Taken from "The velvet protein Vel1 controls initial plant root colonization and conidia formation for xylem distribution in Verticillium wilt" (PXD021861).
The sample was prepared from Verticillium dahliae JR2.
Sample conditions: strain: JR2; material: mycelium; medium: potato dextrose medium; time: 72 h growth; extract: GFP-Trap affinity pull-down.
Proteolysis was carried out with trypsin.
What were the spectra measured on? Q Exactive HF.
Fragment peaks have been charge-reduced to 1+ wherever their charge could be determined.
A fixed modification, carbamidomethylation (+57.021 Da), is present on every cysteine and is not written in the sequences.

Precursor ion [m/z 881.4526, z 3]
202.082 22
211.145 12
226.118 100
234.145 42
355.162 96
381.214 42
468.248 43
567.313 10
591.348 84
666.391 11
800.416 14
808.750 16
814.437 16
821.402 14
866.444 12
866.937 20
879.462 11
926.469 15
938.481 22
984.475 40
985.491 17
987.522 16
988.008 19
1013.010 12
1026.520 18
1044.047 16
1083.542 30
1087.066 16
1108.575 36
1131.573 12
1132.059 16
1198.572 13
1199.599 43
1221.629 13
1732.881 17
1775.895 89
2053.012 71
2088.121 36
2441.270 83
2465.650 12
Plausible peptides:
1. SNPQELVVPVIGGHSGETIVPLFSK, carrying a calcium ion in place of two protons (+37.947 Da) at an undetermined site (0.40)
2. something else (0.60)
Fragment matches: 234.145 is y2 | 381.214 is y3 | 591.348 is y5 | 1775.895 is y17 | 987.522 is y19++ | 1108.575 is y21++ | 2441.270 is y23 | 202.082 is b2 | 1131.573 is b22++ | 1198.572 is y11-NH3 | 355.162 is PQE internal | 468.248 is PQEL internal | 567.313 is PQELV internal